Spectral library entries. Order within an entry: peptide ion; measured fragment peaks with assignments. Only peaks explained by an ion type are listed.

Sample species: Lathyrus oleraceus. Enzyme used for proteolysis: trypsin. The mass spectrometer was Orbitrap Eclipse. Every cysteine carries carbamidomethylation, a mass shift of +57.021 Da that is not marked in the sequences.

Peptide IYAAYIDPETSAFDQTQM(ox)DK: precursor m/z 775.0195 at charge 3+
-----
120.081 <482> [imm(F)],
129.102 <123> [y1-H2O],
136.075 <702> [imm(Y)],
159.077 <102> [SA internal],
199.107 <108> [PE-CO internal],
207.113 <169> [YA-CO internal],
227.103 <345> [PE internal],
235.108 <139> [YA internal],
249.160 <997> [a2],
262.141 <127> [y2],
277.155 <494> [b2],
306.145 <353> [YAA internal],
310.140 <184> [PET-H2O internal],
328.151 <229> [PET internal],
342.130 <101> [DPE internal],
348.192 <561> [b3],
391.234 <131> [a4],
392.183 <175> [YID internal],
409.176 <294> [y3],
419.229 <381> [b4],
469.210 <165> [YAAY internal],
514.724 <140> [y8^2+],
520.210 <160> [y4-NH3],
537.242 <167> [y4],
554.301 <172> [a5],
574.283 <181> [y5-CH4SO],
582.295 <400> [b5],
638.284 <435> [y5],
695.379 <199> [b6],
702.343 <152> [y6-CH4SO],
748.324 <437> [y6-H2O],
749.316 <154> [y6-NH3],
757.332 <241> [y13^2+],
766.347 <343> [y6],
810.403 <447> [b7],
817.373 <343> [y7-CH4SO],
881.371 <874> [y7],
964.441 <392> [y8-CH4SO],
1028.438 <1000> [y8],
1035.474 <184> [y9-CH4SO],
1099.476 <328> [y9],
1186.507 <405> [y10],
1206.572 <151> [b11-H2O],
1287.556 <284> [y11],
1449.654 <102> [y13-CH4SO],
1495.635 <114> [y13-H2O],
1513.645 <250> [y13]
-----
Confidence in the match: 0.99

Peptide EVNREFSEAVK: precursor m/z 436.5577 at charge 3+
-----
102.055 <169> [a1],
120.081 <1000> [imm(F)],
129.102 <403> [y1-H2O],
130.086 <349> [y1-NH3],
147.113 <474> [y1],
189.087 <77> [SE-CO internal],
201.123 <231> [a2],
211.108 <77> [b2-H2O],
217.082 <187> [SE internal],
241.130 <102> [b4-H2O^2+],
246.181 <232> [y2],
286.151 <64> [RE internal],
288.119 <361> [SEA internal],
317.218 <288> [y3],
325.151 <133> [b3-H2O],
400.192 <55> [NRE internal],
428.249 <105> [y4-H2O],
446.261 <175> [y4],
481.251 <496> [b4-H2O],
483.255 <84> [y8^2+],
531.274 <111> [y9-H2O^2+],
531.767 <54> [y9-NH3^2+],
533.292 <574> [y5],
540.277 <251> [y9^2+],
589.810 <60> [y10^2+],
610.293 <818> [b5-H2O],
680.358 <91> [y6],
757.361 <116> [b6-H2O]
-----
Confidence in the match: 0.99

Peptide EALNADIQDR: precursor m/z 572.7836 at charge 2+
-----
84.044 <50> [imm(E-H2O)],
86.096 <283> [imm(L/I)],
102.055 <40> [a1],
158.092 <51> [y1-NH3],
173.092 <283> [a2],
175.119 <241> [y1],
183.077 <403> [b2-H2O],
186.088 <65> [NA internal],
201.087 <284> [b2],
228.135 <179> [LN internal],
290.146 <102> [y2],
296.161 <79> [b3-H2O],
299.172 <177> [ALN internal],
314.172 <41> [b3],
401.180 <68> [y3-NH3],
410.205 <69> [b4-H2O],
418.205 <285> [y3],
481.241 <97> [b5-H2O],
531.290 <549> [y4],
646.316 <690> [y5],
717.353 <697> [y6],
814.369 <238> [y7-NH3],
831.395 <1000> [y7],
927.450 <57> [y8-NH3],
944.472 <346> [y8]
-----
Confidence in the match: 0.99